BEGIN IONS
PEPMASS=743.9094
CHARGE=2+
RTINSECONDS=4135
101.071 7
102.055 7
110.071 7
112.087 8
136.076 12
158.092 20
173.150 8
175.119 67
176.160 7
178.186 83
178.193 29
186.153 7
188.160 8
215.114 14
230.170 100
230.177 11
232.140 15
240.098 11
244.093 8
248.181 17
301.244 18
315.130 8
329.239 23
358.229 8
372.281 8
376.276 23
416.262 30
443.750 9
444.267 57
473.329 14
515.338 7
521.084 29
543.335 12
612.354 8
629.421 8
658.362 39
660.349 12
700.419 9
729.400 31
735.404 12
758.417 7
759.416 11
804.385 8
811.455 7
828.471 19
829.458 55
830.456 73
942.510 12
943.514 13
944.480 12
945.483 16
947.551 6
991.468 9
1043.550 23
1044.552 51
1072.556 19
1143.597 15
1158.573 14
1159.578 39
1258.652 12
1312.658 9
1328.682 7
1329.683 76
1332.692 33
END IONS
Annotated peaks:
y1 +R 175.12
y2 +G 232.14
y4 +AL 416.26
y8 758.42
y9 +A 829.46
y10 +D 944.48
y11 +V 1043.55
y12 +N[+0.9840] 1158.57
b1 +[+229.1629]-V 329.24
b2 +N[+0.9840] 444.27
b3 +V 543.34
b4 +D 658.36
b5 +A 729.40
b6 +V 828.47
b8 +GG 942.51
y1-NH3 158.09
y2-NH3 215.11
a1 301.24
a3 515.34
int GGE 244.09
int GGEA 315.13
imm. E 102.06
imm. R-NH3 112.09
whole tag 230.17
b8 13C 943.51
Putative peptide: [+229.1629]-VN[+0.9840]VDAVGGEALGR
Estimated probability: 0.99
Not ruled out: none found
Theoretical neutral mass: 1485.7990 Da; Precursor mass error: +3.5 ppm; Explained intensity: 46%; Cleavages seen: 10 of 12; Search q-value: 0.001; Protein match: Hemoglobin subunit delta (HBD, P02042); Protein's organism: Homo sapiens; Order not fixed by the main ion series: A10-L11

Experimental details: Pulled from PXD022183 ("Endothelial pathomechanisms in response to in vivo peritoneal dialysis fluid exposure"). The sample originates from Homo sapiens. The digestion used trypsin. Mass spectrometer Q Exactive, fragmentation HCD.